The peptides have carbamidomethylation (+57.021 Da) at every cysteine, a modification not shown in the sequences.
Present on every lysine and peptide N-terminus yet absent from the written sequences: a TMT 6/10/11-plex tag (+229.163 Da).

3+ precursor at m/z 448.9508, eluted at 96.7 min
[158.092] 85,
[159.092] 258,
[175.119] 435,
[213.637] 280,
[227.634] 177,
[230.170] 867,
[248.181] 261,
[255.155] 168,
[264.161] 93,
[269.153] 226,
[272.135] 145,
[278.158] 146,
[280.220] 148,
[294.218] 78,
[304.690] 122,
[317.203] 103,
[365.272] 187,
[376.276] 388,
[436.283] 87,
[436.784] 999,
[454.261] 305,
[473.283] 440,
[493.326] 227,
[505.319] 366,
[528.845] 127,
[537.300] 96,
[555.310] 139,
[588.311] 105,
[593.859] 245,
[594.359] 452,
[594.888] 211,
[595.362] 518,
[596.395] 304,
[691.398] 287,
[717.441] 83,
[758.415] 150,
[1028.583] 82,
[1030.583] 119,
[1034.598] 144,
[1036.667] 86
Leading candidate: KGIDLANR
Posterior probability: 0.99
Modifications: only the fixed ones
Chemical formula: C53[13C]8H107N15[15N]2O16
Mass error: +1.1 ppm
Matched intensity: 38%
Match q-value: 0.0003
Identified fragments: 158.09 [y1-NH3], 175.12 [y1], 230.17 [intact tag], 272.14 [y2-NH3], 294.22 [b1^2+], 436.78 [b4^2+], 473.28 [y4], 493.33 [b5^2+], 528.85 [b6^2+], 588.31 [y5], 758.42 [y7]

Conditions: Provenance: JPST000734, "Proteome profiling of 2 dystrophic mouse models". Taxonomy: Mus musculus. Proteome profiling of tibialis anterior muscle from wild-type C57BL/6 mice and two dystrophin-deficient Duchenne muscular dystrophy models (mdx and mdx52) at three ages, with three mice per group. Each age was analysed as one TMT10 set containing all three genotypes, then fractionated by peptide isoelectric focusing. Experimental condition: strain: C57BL/6 background; material: tibialis anterior muscle; health: mixed: healthy and Duchenne muscular dystrophy models; time: 80 weeks of age; multiplexed genotypes: wild type, mdx, mdx52 (3 mice each). Enzyme used for proteolysis: trypsin. Recorded with HCD fragmentation (instrument: Q Exactive).